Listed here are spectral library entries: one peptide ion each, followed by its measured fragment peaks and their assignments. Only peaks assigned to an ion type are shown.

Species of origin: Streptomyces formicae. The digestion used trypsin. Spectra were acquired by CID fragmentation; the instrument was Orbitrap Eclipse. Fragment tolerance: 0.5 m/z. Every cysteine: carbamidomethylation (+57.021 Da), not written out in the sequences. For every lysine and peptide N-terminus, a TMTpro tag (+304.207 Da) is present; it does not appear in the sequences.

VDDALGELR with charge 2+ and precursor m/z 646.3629
• 271.17 → 8 (y2-NH3);
• 288.18 → 41 (y2);
• 404.27 → 16 (b1);
• 474.36 → 6 (y4);
• 519.31 → 41 (b2);
• 606.27 → 4 (a3);
• 634.36 → 88 (b3);
• 637.28 → 32 (p-H2O²⁺);
• 658.41 → 100 (y6);
• 659.37 → 8 (y6 13C);
• 705.41 → 10 (b4);
• 773.43 → 53 (y7);
• 774.48 → 3 (y7 13C);
• 818.44 → 18 (b5);
• 875.42 → 6 (b6);
• 888.43 → 19 (y8);
• 1004.52 → 84 (b7);
• 1117.62 → 16 (b8);
• 1118.45 → 6 (b8 13C)
Posterior probability: 99%

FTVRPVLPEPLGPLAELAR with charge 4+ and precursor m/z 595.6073
• 385.29 → 55 (y7²⁺);
• 413.72 → 46 (y8²⁺);
• 471.29 → 17 (y4-NH3);
• 488.32 → 20 (y4);
• 518.78 → 75 (y10²⁺);
• 559.37 → 53 (y5);
• 608.04 → 6 (b8²⁺);
• 631.99 → 14 (y12²⁺);
• 672.41 → 100 (y6);
• 679.38 → 7 (y13-H2O²⁺);
• 769.42 → 51 (y7);
• 770.43 → 22 (y7 13C);
• 777.46 → 45 (b11²⁺);
• 805.94 → 54 (b12²⁺);
• 826.45 → 28 (y8);
• 827.50 → 15 (y8 13C)
Posterior probability: 99%

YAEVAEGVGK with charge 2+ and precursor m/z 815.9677
• 440.36 → 10 (a1);
• 451.46 → 12 (y1);
• 468.28 → 39 (b1);
• 508.39 → 84 (y2);
• 509.46 → 7 (y2 13C);
• 539.33 → 31 (b2);
• 607.31 → 10 (y3);
• 664.48 → 99 (y4);
• 665.32 → 9 (y4 13C);
• 668.37 → 65 (b3);
• 767.47 → 82 (b4);
• 775.48 → 7 (y5-H2O);
• 793.54 → 47 (y5);
• 807.01 → 62 (p-H2O²⁺);
• 838.53 → 56 (b5);
• 864.56 → 85 (y6);
• 865.43 → 11 (y6 13C);
• 963.60 → 36 (y7);
• 967.57 → 100 (b6);
• 968.46 → 12 (b6 13C);
• 1024.57 → 38 (b7);
• 1092.70 → 40 (y8);
• 1095.65 → 12 (a8);
• 1123.59 → 90 (b8);
• 1124.62 → 13 (b8 13C);
• 1163.71 → 74 (y9);
• 1164.70 → 8 (y9 13C);
• 1180.66 → 23 (b9)
Posterior probability: 99%

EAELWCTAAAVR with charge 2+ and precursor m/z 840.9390
• 434.27 → 36 (b1);
• 505.33 → 11 (b2);
• 588.41 → 18 (y6);
• 624.32 → 24 (y11²⁺);
• 634.30 → 55 (b3);
• 747.40 → 51 (b4);
• 748.37 → 34 (y7);
• 831.99 → 34 (p-H2O²⁺);
• 933.52 → 27 (b5);
• 934.50 → 58 (y8);
• 1047.60 → 50 (y9);
• 1093.61 → 14 (b6);
• 1176.60 → 33 (y10 or b7-H2O);
• 1194.56 → 10 (b7);
• 1247.67 → 100 (y11);
• 1248.63 → 18 (y11 13C);
• 1265.64 → 14 (b8);
• 1336.62 → 17 (b9);
• 1407.74 → 21 (b10);
• 1506.79 → 23 (b11)
Posterior probability: 99%

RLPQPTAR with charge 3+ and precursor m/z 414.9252
• 175.05 → 21 (y1);
• 222.65 → 9 (y4²⁺);
• 231.12 → 26 (b1²⁺);
• 329.23 → 15 (y3-H2O);
• 400.31 → 93 (b4²⁺);
• 409.21 → 30 (p-H2O³⁺);
• 444.29 → 99 (y4);
• 445.28 → 14 (y4 13C);
• 499.16 → 31 (b6²⁺);
• 534.80 → 100 (b7²⁺);
• 556.36 → 43 (b2-H2O);
• 557.37 → 66 (b2-NH3);
• 558.26 → 20 (b2-NH3 13C);
• 669.37 → 18 (y6)
Posterior probability: 99%

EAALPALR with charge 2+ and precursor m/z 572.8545
• 175.03 → 10 (y1);
• 434.24 → 41 (b1);
• 439.23 → 30 (y4-NH3);
• 456.26 → 24 (y4);
• 477.30 → 4 (a2);
• 505.29 → 20 (b2);
• 552.40 → 9 (y5-NH3);
• 558.23 → 8 (b3-H2O);
• 563.79 → 41 (p-H2O²⁺);
• 576.36 → 11 (b3);
• 640.40 → 13 (y6);
• 689.39 → 100 (b4);
• 711.43 → 53 (y7);
• 712.52 → 6 (y7 13C);
• 840.48 → 8 (b6-NH3);
• 857.55 → 28 (b6);
• 970.57 → 31 (b7);
• 971.43 → 6 (b7 13C)
Posterior probability: 98%